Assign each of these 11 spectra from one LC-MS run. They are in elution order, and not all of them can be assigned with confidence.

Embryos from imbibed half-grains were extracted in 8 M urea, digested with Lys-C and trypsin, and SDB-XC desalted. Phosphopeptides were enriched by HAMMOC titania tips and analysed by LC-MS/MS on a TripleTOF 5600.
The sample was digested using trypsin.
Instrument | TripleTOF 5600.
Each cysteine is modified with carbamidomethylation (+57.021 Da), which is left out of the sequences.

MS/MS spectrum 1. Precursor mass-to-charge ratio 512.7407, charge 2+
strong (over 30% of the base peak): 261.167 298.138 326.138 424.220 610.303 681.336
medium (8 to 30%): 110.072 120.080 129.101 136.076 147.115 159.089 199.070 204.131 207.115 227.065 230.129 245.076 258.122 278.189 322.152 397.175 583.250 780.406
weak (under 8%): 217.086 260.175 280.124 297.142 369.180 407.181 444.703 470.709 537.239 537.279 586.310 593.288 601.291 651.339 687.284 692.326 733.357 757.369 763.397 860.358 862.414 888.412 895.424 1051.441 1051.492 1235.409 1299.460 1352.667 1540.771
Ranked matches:
1. EDVAWYGGK	confident
Matched intensity: 65% | Measured neutral mass: 1023.467 Da | Residues the ladder does not order: Y6-G7
Peak labels: {"129.101": "y1-H2O", "136.076": "imm Y", "147.115": "y1", "159.089": "imm W", "204.131": "y2", "217.086": "a2", "227.065": "b2-H2O", "230.129": "internal-AW-CO", "245.076": "b2", "258.122": "internal-AW", "297.142": "y5-NH3^2", "326.138": "b3-H2O", "397.175": "b4-H2O", "424.220": "y4", "583.250": "b5-H2O", "610.303": "y5", "681.336": "y6", "780.406": "y7", "860.358": "b8-H2O", "895.424": "y8"}

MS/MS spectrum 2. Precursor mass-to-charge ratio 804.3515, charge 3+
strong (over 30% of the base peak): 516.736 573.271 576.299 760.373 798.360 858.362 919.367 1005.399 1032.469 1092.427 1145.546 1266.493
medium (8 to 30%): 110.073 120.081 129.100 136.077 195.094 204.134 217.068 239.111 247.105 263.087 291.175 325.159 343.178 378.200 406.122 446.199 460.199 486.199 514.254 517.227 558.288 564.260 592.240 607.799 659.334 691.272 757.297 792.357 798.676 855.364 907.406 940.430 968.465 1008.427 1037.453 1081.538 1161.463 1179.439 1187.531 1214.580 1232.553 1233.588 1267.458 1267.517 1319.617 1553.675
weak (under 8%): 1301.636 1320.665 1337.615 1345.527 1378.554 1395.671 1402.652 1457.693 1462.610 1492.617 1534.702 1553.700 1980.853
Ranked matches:
1. M[Oxidation]EEERVELLSSSM[Oxidation]TT[Phospho]PTSSGK	probable
Matched intensity: 59% | Measured neutral mass: 2410.033 Da | Residues the ladder does not order: M1-E3, E4-R5, V6-E7, T14-T15, P16-T17, G20-K21
Peak labels: {"204.134": "y2", "378.200": "y4", "406.122": "b3", "460.199": "b7^2", "516.736": "b8^2", "558.288": "y6-H2O", "573.271": "b9^2", "576.299": "y6", "607.799": "b10-H2O^2", "659.334": "y7-H3PO4", "691.272": "b5", "760.373": "y8-H3PO4", "798.360": "p-H2O^3", "798.676": "p-NH3^3", "858.362": "y8", "907.406": "y9-H3PO4", "968.465": "b8-CH4SO", "1005.399": "y9", "1008.427": "b17-H2O^2", "1032.469": "b8", "1092.427": "y10", "1145.546": "b9", "1161.463": "y11-H2O", "1214.580": "b10-H2O", "1266.493": "y12", "1319.617": "b11", "1553.675": "b13"}

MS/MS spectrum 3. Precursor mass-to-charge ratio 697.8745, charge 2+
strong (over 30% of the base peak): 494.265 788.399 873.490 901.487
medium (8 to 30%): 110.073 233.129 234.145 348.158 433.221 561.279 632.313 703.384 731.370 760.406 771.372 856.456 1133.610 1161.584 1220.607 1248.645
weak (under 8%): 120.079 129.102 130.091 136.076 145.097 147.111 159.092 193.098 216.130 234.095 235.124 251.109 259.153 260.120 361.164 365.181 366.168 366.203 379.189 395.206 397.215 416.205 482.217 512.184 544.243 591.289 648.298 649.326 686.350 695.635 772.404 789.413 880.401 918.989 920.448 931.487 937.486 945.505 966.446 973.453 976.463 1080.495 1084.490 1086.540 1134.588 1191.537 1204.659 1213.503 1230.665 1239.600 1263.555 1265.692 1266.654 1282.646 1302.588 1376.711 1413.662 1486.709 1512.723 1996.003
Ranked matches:
1. RFEQAVGLPYSK	confident
Matched intensity: 68% | Measured neutral mass: 1393.734 Da | Residues the ladder does not order: R1-E3
Peak labels: {"120.079": "imm F", "129.102": "y1-H2O", "136.076": "imm Y", "147.111": "y1", "216.130": "y2-H2O", "234.145": "y2", "348.158": "internal-PYS", "397.215": "y3", "433.221": "b3", "494.265": "y4", "544.243": "b4-NH3", "561.279": "b4", "632.313": "b5", "703.384": "a6", "731.370": "b6", "760.406": "a7", "771.372": "b7-NH3", "788.399": "b7", "873.490": "a8", "901.487": "b8", "945.505": "y9-NH3", "1133.610": "a10", "1161.584": "b10", "1220.607": "y11-H2O", "1248.645": "b11"}

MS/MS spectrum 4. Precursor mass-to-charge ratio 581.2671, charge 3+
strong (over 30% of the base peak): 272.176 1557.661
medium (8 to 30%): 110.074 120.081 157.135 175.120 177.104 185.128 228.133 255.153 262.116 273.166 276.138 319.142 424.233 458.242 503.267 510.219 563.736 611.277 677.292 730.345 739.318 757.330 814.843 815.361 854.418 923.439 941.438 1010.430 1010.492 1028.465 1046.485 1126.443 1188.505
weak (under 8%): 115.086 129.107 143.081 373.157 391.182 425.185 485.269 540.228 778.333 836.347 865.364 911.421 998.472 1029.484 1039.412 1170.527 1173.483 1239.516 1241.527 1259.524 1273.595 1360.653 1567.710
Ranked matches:
1. LAGFNLSSSSHTST[Phospho]PR	possible
2. LAGFNLSSSSHTS[Phospho]TPR	unlikely
3. LAGFNLSSSSHT[Phospho]STPR	unlikely
Measured neutral mass: 1740.779 Da
Peak labels for the first candidate: {"110.074": "imm H", "120.081": "imm F", "157.135": "a2", "175.120": "y1", "185.128": "b2", "228.133": "internal-NL", "272.176": "y2", "276.138": "internal-AGF", "319.142": "internal-GFN", "503.267": "b5", "540.228": "y4", "563.736": "y10^2", "611.277": "y11-H2O^2", "677.292": "y12^2", "730.345": "y14-H3PO4^2", "778.333": "y6", "814.843": "y15^2", "854.418": "y8-H3PO4", "865.364": "y7", "941.438": "y9-H3PO4", "1028.465": "y10-H3PO4", "1039.412": "y9", "1126.443": "y10", "1239.516": "y11", "1557.661": "y14"}

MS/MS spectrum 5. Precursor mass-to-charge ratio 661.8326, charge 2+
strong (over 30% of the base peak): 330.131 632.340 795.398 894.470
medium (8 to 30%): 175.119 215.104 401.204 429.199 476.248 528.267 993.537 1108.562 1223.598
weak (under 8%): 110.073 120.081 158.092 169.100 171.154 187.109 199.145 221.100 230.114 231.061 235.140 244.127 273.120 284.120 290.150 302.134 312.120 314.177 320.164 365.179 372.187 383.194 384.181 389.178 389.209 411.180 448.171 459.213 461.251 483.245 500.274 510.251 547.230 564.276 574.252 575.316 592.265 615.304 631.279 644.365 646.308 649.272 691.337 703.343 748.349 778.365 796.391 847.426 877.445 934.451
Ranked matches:
1. VDDVVYGVSVDR	confident
Matched intensity: 88% | Measured neutral mass: 1321.651 Da | Residues the ladder does not order: none
Peak labels: {"158.092": "y1-NH3", "175.119": "y1", "187.109": "a2", "199.145": "internal-VV", "215.104": "b2", "231.061": "internal-DD", "273.120": "y2-NH3", "290.150": "y2", "302.134": "a3", "312.120": "b3-H2O", "330.131": "b3", "372.187": "y3-NH3", "389.209": "y3", "401.204": "a4", "429.199": "b4", "459.213": "y4-NH3", "476.248": "y4", "500.274": "a5", "510.251": "b5-H2O", "528.267": "b5", "575.316": "y5", "615.304": "y6-NH3", "632.340": "y6", "691.337": "b6", "748.349": "b7", "778.365": "y7-NH3", "795.398": "y7", "847.426": "b8", "877.445": "y8-NH3", "894.470": "y8", "934.451": "b9", "993.537": "y9", "1108.562": "y10", "1223.598": "y11"}

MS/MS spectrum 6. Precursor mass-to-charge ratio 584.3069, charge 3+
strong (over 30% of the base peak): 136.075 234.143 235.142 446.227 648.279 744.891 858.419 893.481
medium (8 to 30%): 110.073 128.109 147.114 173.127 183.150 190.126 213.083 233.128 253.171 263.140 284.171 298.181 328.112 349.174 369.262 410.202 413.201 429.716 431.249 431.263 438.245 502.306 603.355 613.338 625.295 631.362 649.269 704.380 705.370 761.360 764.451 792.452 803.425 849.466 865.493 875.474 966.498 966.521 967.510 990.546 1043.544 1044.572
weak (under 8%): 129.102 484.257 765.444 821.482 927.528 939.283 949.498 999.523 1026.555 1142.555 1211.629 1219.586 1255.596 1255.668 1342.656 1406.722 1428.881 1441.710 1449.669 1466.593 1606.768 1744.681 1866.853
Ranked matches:
1. YVIRPYTPISDPDSK	confident
Matched intensity: 59% | Measured neutral mass: 1749.899 Da | Residues the ladder does not order: Y1-V2, I3-R4, P5-Y6, S10-D11
Peak labels: {"129.102": "y1-H2O", "136.075": "imm Y", "147.114": "y1", "234.143": "y2", "235.142": "a2", "263.140": "b2", "349.174": "y3", "369.262": "internal-VIR", "429.716": "y8^2", "438.245": "b7-H2O^2", "446.227": "y4", "648.279": "y6", "744.891": "y13^2", "761.360": "y7", "764.451": "a6", "792.452": "b6", "858.419": "y8", "865.493": "a7", "875.474": "b7-H2O", "893.481": "b7", "990.546": "b8", "1219.586": "y11"}

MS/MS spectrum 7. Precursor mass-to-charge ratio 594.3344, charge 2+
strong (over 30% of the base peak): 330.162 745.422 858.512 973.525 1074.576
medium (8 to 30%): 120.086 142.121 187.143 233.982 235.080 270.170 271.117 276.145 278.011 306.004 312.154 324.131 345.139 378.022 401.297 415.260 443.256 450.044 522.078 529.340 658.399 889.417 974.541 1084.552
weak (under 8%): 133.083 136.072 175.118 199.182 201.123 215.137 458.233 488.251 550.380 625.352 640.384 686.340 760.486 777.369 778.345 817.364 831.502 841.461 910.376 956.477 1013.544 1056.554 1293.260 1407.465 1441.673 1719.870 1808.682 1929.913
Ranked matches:
1. ITDISEQILR	confident
Matched intensity: 58% | Measured neutral mass: 1186.654 Da | Residues the ladder does not order: Q7-L9
Peak labels: {"175.118": "y1", "187.143": "a2", "201.123": "internal-IS", "215.137": "b2", "312.154": "b3-H2O", "330.162": "b3", "345.139": "internal-SEQ", "443.256": "b4", "529.340": "y4", "640.384": "y5-H2O", "658.399": "y5", "745.422": "y6", "841.461": "y7-NH3", "858.512": "y7", "973.525": "y8", "1013.544": "b9", "1056.554": "y9-H2O", "1074.576": "y9"}

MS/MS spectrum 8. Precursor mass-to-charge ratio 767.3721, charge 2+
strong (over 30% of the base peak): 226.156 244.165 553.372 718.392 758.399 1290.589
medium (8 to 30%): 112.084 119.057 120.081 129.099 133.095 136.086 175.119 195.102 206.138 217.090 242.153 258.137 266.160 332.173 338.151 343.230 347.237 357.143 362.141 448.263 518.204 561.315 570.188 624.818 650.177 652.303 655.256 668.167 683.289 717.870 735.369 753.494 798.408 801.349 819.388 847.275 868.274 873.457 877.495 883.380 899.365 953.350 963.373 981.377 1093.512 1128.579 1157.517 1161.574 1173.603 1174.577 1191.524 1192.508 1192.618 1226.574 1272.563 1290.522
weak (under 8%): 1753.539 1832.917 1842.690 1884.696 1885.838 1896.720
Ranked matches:
1. S[Phospho]M[Oxidation]SEHLSIPIVPK	likely
2. SM[Oxidation]S[Phospho]EHLSIPIVPK	unlikely
Measured neutral mass: 1532.730 Da
Peak labels for the first candidate: {"226.156": "y2-H2O", "244.165": "y2", "343.230": "y3", "553.372": "y5", "570.188": "b5-H3PO4", "668.167": "b5", "683.289": "b6-H3PO4", "718.392": "p-H3PO4^2", "753.494": "y7", "868.274": "b7", "963.373": "b8-H2O", "981.377": "b8", "1191.524": "b10", "1192.618": "b11-H3PO4", "1272.563": "b11-H2O", "1290.589": "b11"}

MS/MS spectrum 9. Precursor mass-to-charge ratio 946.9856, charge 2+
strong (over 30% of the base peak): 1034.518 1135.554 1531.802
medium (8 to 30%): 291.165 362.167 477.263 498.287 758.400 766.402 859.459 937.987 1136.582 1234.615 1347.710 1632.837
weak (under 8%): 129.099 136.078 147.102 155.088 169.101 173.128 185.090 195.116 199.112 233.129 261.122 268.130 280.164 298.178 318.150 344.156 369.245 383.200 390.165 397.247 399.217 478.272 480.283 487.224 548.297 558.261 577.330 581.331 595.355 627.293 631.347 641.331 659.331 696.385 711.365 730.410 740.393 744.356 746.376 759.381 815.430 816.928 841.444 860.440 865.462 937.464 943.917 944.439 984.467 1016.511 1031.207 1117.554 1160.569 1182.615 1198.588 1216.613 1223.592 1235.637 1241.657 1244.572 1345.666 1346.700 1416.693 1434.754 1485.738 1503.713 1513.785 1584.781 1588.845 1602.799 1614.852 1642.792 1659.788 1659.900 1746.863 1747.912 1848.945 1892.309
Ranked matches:
1. YPTPSLVTPPEYASVGSK	confident
Matched intensity: 75% | Measured neutral mass: 1891.957 Da | Residues the ladder does not order: P10-E11, G16-S17
Peak labels: {"136.078": "imm Y", "185.090": "internal-PS", "233.129": "a2", "261.122": "b2", "291.165": "y3", "344.156": "b3-H2O", "362.167": "b3", "390.165": "internal-PEY", "477.263": "y5", "498.287": "internal-PSLVT", "548.297": "y6", "631.347": "a6", "641.331": "b6-H2O", "659.331": "b6", "711.365": "y7", "730.410": "a7", "740.393": "b7-H2O", "758.400": "b7", "766.402": "y15^2", "816.928": "y16^2", "841.444": "b8-H2O", "859.459": "b8", "865.462": "y17^2", "937.464": "y9", "937.987": "p-H2O^2", "1016.511": "y10-H2O", "1034.518": "y10", "1117.554": "y11-H2O", "1135.554": "y11", "1182.615": "b11", "1216.613": "y12-H2O", "1234.615": "y12", "1345.666": "b12", "1347.710": "y13", "1416.693": "b13", "1434.754": "y14", "1485.738": "b14-H2O", "1503.713": "b14", "1513.785": "y15-H2O", "1531.802": "y15", "1584.781": "b15-H2O", "1602.799": "b15", "1614.852": "y16-H2O", "1632.837": "y16", "1746.863": "b17"}

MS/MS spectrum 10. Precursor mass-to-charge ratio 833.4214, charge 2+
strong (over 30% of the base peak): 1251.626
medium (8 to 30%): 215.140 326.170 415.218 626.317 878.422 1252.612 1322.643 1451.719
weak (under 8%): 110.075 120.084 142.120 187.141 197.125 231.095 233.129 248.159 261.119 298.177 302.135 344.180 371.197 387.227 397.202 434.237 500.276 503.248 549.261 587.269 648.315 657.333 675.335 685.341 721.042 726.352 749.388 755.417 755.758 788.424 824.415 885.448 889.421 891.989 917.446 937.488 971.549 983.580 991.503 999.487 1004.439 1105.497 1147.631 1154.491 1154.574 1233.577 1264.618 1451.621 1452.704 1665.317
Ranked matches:
1. LTEAPYLETVDWTK	confident
Matched intensity: 77% | Measured neutral mass: 1664.828 Da | Residues the ladder does not order: L1-T2, T9-V10, T13-K14
Peak labels: {"187.141": "a2", "197.125": "b2-H2O", "215.140": "b2", "231.095": "internal-TE", "248.159": "y2", "302.135": "internal-TEA", "326.170": "b3-H2O", "344.180": "b3", "397.202": "b4-H2O", "415.218": "b4", "434.237": "y3", "503.248": "internal-PYLE", "549.261": "y4", "626.317": "y10^2", "657.333": "b6-H2O", "675.335": "b6", "726.352": "y12^2", "749.388": "y6", "788.424": "b7", "824.415": "p-H2O^2", "878.422": "y7", "917.446": "b8", "991.503": "y8", "1154.574": "y9", "1251.626": "y10", "1322.643": "y11", "1451.719": "y12"}

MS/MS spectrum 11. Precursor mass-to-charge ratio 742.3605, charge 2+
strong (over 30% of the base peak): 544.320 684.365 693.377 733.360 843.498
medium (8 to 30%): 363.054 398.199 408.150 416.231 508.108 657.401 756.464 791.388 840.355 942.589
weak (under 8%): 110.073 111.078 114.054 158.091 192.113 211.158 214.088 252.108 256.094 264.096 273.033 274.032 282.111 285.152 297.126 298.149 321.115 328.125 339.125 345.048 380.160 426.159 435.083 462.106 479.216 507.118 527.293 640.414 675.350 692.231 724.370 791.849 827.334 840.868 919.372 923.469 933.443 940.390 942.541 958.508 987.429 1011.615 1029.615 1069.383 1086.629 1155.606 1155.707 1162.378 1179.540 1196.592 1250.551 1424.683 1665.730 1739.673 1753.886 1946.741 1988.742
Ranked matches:
1. ET[Phospho]SGSVSVLPSGRK	possible
2. ETS[Phospho]GSVSVLPSGRK	possible
Measured neutral mass: 1482.706 Da
Peak labels for the first candidate: {"527.293": "y5-NH3", "544.320": "y5", "657.401": "y6", "693.377": "p-H3PO4^2", "733.360": "p-H2O^2", "756.464": "y7", "827.334": "b8", "843.498": "y8", "940.390": "b9", "942.589": "y9", "1011.615": "y10-H2O", "1029.615": "y10", "1086.629": "y11"}